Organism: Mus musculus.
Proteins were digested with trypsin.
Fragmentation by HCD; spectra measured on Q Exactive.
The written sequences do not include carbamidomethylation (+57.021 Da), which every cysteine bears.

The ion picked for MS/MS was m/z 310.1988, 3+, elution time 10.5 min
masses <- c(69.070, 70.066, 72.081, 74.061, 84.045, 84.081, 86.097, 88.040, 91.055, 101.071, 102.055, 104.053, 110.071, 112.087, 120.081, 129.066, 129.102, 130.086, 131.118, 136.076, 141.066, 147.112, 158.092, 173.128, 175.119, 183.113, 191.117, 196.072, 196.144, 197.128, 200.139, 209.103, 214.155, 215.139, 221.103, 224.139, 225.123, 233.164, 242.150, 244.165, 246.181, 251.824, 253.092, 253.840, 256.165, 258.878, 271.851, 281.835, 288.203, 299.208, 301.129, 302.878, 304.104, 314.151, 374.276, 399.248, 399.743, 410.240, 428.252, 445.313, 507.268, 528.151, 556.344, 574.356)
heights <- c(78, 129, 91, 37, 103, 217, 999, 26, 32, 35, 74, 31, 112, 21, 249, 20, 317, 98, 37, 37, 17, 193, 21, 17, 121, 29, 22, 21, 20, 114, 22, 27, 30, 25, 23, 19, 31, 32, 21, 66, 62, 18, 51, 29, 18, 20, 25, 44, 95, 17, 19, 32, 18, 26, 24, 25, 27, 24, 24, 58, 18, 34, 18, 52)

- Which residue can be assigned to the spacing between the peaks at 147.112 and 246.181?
  The observed gap, 99.069, agrees with the residue mass of valine (V), 99.068.

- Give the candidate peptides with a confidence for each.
  IQLEAKVK
How sure: 99%

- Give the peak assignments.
  72.081 = Imm-V; 74.061 = y1²⁺; 84.045 = Imm-E-H2O; 84.081 = Imm-K-NH3; 86.097 = Imm-L/I; 101.071 = Imm-Q; 102.055 = Imm-E; 129.102 = y1-H2O; 130.086 = y1-NH3; 147.112 = y1; 200.139 = int AK; 214.155 = a2; 224.139 = b2-H2O; 225.123 = b2-NH3; 242.150 = b2; 246.181 = y2; 299.208 = int AKV; 374.276 = y3; 399.248 = y7-H2O²⁺; 399.743 = y7-NH3²⁺; 428.252 = int EAKV; 445.313 = y4; 556.344 = y5-H2O; 574.356 = y5

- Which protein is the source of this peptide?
  Myosin-6 (Myh6, Q02566), residues 915 to 922 (shared; other genes: 2).

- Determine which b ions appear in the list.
  b2.